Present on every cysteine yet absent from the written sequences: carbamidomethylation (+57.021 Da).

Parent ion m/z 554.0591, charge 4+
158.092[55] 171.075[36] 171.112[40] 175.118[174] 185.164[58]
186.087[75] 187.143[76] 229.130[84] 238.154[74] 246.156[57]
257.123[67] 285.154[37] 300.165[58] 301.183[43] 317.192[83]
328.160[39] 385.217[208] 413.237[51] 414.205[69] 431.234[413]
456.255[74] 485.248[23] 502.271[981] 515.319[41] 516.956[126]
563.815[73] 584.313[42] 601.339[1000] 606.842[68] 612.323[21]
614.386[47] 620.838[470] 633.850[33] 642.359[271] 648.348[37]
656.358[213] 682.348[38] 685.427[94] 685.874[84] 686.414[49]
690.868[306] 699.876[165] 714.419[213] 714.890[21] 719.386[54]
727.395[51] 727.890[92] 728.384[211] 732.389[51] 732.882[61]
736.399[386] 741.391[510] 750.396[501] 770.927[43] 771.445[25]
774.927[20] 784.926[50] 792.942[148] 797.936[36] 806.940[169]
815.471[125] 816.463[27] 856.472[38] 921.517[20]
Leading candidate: RLDAVNRITSNASTIVANAAR 0.99
Elemental formula: C91H161N33O31; Calculated mass: 2212.2036 Da; Error: +1.7 ppm; Matched intensity: 74%; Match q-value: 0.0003; Precursor neutral mass: 2212.207 Da; Order not shown by the fragments: R1-D3, V5-R7, I8-S10
Ions assigned: 158.092 = y(1)-NH3 | 171.112 = internal AV | 175.118 = y(1) | 186.087 = internal NA | 229.130 = y(2)-NH3 | 246.156 = y(2) | 257.123 = internal ANA | 285.154 = internal AVN | 300.165 = y(3)-NH3 | 317.192 = y(3) | 328.160 = internal ANAA | 385.217 = b(3) | 413.237 = b(7)^2+ | 414.205 = y(4)-NH3 | 431.234 = y(4) | 456.255 = b(4) | 485.248 = y(5)-NH3 | 502.271 = y(5) | 563.815 = b(10)^2+ | 584.313 = y(6)-NH3 | 601.339 = y(6) | 612.323 = b(11)-NH3^2+ | 620.838 = b(11)^2+ | 656.358 = b(12)^2+ | 685.874 = y(14)-H2O^2+ | 690.868 = b(13)-H2O^2+ | 699.876 = b(13)^2+ | 714.419 = y(7) | 741.391 = b(14)-H2O^2+ | 750.396 = b(14)^2+ | 797.936 = b(15)-H2O^2+ | 806.940 = b(15)^2+ | 815.471 = y(8) | 856.472 = b(16)^2+ | 921.517 = b(8)-NH3

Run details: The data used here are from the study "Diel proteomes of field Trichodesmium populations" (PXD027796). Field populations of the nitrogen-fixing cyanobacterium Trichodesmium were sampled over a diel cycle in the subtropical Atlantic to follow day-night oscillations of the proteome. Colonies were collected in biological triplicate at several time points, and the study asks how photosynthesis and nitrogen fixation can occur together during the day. The sample: organism: Trichodesmium; material: colonies of mixed morphology; setting: open ocean surface, subtropical Atlantic; extract: SDS protein extract, tryptic digest. The proteins underwent trypsin digestion. Measurements were performed with Q Exactive HF as the instrument.